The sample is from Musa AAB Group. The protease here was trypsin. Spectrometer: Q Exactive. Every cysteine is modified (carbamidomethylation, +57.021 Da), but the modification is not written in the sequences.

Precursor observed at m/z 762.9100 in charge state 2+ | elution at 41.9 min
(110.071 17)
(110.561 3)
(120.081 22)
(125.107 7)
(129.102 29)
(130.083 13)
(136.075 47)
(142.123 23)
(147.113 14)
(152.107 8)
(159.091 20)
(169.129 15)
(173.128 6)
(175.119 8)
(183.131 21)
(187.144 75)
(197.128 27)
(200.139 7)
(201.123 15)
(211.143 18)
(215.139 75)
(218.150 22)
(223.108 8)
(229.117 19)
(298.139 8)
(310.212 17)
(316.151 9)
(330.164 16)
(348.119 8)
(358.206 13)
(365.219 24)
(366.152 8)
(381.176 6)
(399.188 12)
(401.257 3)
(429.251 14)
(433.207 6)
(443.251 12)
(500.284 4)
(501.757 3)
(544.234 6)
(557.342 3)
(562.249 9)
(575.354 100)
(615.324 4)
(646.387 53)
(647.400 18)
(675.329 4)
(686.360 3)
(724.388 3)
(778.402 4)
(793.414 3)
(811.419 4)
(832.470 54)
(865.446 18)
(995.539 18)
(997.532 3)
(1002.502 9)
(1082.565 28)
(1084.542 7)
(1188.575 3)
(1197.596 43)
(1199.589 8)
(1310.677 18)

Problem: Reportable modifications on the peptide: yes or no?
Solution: None to report.

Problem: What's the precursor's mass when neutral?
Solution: Subtract 1.00728 from the m/z and multiply the result by 2: 1523.805 Da.

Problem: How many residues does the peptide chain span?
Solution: The peptide has 13 residues.

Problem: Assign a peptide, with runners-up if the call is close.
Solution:
- LTIDSYWAPLFAK, probability 99%

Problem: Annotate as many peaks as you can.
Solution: imm(F) at 120.08; y1-H2O at 129.10; imm(Y) at 136.08; y1 at 147.11; imm(W) at 159.09; a2 at 187.14; b2-H2O at 197.13; y2-H2O at 200.14; y2-NH3 at 201.12; internal PL at 211.14; b2 at 215.14; y2 at 218.15; internal ID at 229.12; internal IDS-H2O at 298.14; b3-H2O at 310.21; internal IDS at 316.15; internal TID at 330.16; y3 at 365.22; internal APLF at 429.25; b4 at 443.25; y5 at 575.35; y6 at 646.39; b6-H2O at 675.33; y7 at 832.47; y8 at 995.54; y9 at 1082.57; y10 at 1197.60; y11 at 1310.68

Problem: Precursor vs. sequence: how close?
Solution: Compared with the calculated m/z (762.9085), the error amounts to +2.0 ppm.